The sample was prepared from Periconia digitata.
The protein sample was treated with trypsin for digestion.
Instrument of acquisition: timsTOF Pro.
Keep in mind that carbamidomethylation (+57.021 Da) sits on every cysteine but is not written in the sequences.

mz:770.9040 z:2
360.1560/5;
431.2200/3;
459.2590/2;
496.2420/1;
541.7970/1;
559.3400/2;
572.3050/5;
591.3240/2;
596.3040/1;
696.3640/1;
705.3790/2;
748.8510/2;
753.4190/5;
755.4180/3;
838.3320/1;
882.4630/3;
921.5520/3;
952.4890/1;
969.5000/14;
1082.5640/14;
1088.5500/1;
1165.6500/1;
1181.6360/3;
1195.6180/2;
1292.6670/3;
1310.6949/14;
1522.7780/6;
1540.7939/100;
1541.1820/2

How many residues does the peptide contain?
A total of 14 residues.

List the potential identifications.
MVEVLSEGHVLAEK
Match probability: 99%

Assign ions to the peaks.
559.3400: y5, 753.4190: y7, 882.4630: y8, 969.5000: y9, 1082.5640: y10, 541.7970: y10^2, 1181.6360: y11, 591.3240: y11^2, 1310.6949: y12, 705.3790: y13^2, 360.1560: b3, 572.3050: b5, 1292.6670: y12-H2O, 696.3640: y13-H2O^2, 1540.7939: p